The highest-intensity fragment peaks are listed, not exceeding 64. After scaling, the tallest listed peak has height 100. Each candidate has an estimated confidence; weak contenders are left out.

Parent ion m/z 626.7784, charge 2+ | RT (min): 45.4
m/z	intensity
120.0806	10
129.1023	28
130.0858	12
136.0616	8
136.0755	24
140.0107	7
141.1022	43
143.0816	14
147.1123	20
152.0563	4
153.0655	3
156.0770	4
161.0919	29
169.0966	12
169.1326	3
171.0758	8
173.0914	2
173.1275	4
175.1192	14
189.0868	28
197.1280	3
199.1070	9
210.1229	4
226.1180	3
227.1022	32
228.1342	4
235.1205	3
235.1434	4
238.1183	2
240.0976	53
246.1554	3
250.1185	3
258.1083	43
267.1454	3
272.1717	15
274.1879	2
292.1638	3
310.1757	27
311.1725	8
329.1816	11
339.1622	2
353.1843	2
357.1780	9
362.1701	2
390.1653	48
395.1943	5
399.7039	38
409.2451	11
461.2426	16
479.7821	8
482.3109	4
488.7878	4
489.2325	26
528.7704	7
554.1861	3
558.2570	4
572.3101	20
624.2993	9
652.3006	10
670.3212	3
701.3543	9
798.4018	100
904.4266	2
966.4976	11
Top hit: TSS[Phospho]VPEYVYK [90%] or TS[Phospho]SVPEYVYK [5%]
Modifications: phosphorylation on S3; Molecular formula: C54H82N11O21P; Monoisotopic mass: 1251.5424 Da; Mass error: -0.2 ppm; Matched intensity: 63%; Bonds covered: 7 of 9; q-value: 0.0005; Protein match: Plakophilin-2 (Pkp2, Q9CQ73); Organism: Mus musculus; Stretches of unproven order: T1-S2, S3-V4
Peaks accounted for under the best match:
- y6, 798.4018
- internal PEY, 390.1653
- b3-H3PO4, 258.1083
- y6++, 399.7039
- internal PE, 227.1022
- a2, 161.0919
- y1-H2O, 129.1023
- b2, 189.0868
- y2, 310.1757
- internal VPEY, 489.2325
- Imm-Y, 136.0755
- y4, 572.3101
- y1, 147.1123
- y1-NH3, 130.0858
- y8-H3PO4, 966.4976
- y3, 409.2451
- internal PEYVY, 652.3006
- internal PE-CO, 199.1070
- b4-H3PO4, 357.1780
- y5, 701.3543
- b2-H2O, 171.0758
- internal VP-CO, 169.1326
- internal VP, 197.1280
- y2-H2O, 292.1638

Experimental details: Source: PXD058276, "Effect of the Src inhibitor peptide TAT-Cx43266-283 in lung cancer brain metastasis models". The sample is from Mus musculus. Conditions of this sample: extract: phosphopeptides (titanium dioxide enrichment). Digestion of the proteins employed trypsin. Tandem mass spectra were obtained on Q Exactive.